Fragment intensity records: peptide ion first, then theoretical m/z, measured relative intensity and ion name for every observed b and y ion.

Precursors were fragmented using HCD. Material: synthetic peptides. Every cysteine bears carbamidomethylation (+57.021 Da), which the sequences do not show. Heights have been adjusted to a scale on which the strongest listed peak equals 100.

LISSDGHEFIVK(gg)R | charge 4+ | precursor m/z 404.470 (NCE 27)
175.12(21%) (y1),227.18(33%) (b2),258.67(5%) (y3^2+),315.21(3%) (y4^2+)
417.26(58%) (y2),463.57(5%) (y11^3+),501.26(6%) (y12^3+),516.33(90%) (y3)
521.79(37%) (y7^2+),550.30(26%) (y8^2+),599.81(4%) (b11^2+),607.82(95%) (y9^2+)
629.41(31%) (y4),651.33(100%) (y10^2+),694.85(85%) (y11^2+),776.48(45%) (y5)
905.52(40%) (y6),986.46(4%) (b9)

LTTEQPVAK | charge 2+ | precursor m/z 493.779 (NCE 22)
147.11(7%) (y1),215.14(54%) (b2),218.15(10%) (y2),317.22(1%) (y3)
386.71(22%) (y7^2+),414.27(18%) (y4),437.24(12%) (y8^2+),445.23(3%) (b4)
542.33(12%) (y5),573.29(5%) (b5),671.37(15%) (y6),769.41(4%) (b7)
772.42(100%) (y7),840.45(3%) (b8),873.47(21%) (y8)

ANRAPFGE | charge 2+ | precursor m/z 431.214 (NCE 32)
148.06(94%) (y1),186.09(5%) (b2),205.08(100%) (y2),207.12(9%) (b4^2+)
255.64(35%) (b5^2+),329.18(3%) (b6^2+),342.19(74%) (b3),352.15(8%) (y3)
357.69(4%) (b7^2+),413.23(89%) (b4),449.20(16%) (y4),510.28(7%) (b5)
657.35(93%) (b6),676.34(26%) (y6),714.37(62%) (b7),790.38(22%) (y7)